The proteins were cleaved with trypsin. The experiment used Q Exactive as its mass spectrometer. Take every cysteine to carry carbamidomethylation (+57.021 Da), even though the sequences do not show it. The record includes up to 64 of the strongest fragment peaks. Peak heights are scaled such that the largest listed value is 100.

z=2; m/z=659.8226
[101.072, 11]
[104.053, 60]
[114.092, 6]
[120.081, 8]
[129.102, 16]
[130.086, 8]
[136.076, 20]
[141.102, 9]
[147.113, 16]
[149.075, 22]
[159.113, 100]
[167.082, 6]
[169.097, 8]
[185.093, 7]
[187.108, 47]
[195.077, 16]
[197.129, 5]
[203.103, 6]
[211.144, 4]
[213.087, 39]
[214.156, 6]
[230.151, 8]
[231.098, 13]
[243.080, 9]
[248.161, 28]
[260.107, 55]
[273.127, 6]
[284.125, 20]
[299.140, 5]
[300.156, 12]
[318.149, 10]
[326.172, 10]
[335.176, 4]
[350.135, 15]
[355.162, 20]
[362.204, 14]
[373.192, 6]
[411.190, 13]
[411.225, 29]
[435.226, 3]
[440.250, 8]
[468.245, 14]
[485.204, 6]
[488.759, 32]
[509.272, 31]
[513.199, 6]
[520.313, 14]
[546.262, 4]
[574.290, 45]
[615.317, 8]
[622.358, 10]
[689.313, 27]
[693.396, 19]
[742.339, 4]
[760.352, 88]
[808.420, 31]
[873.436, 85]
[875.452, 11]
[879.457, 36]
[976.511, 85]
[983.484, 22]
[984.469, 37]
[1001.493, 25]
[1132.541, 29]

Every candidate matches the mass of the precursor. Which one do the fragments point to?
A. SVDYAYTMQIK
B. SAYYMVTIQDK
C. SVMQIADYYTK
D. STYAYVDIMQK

Which one? C, SVMQIADYYTK. Count of matched b and y ions: 3 for A, 2 for B, 11 for C and 1 for D.

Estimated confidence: near certain, 99%
Ions assigned: 101.072 is immonium Q | 104.053 is immonium M | 129.102 is y1-H2O | 130.086 is y1-NH3 | 136.076 is immonium Y | 147.113 is y1 | 159.113 is a2 | 169.097 is b2-H2O | 187.108 is b2 | 230.151 is y2-H2O | 248.161 is y2 | 260.107 is internal MQ | 300.156 is internal IAD | 318.149 is b3 | 350.135 is internal ADY | 373.192 is internal MQI | 411.225 is y3 | 513.199 is internal ADYY | 574.290 is y4 | 689.313 is y5 | 742.339 is y6-H2O | 760.352 is y6 | 873.436 is y7 | 983.484 is y8-H2O | 984.469 is y8-NH3 | 1001.493 is y8 | 1132.541 is y9
Apparently also in the isolation window: ETLPADAIFSQK, 2+, precursor 660.35. Ions: 231.098 is b2 | 362.204 is y3 | 509.272 is y4 | 622.358 is y5 | 693.396 is y6 | 808.420 is y7 | 879.457 is y8 | 976.511 is y9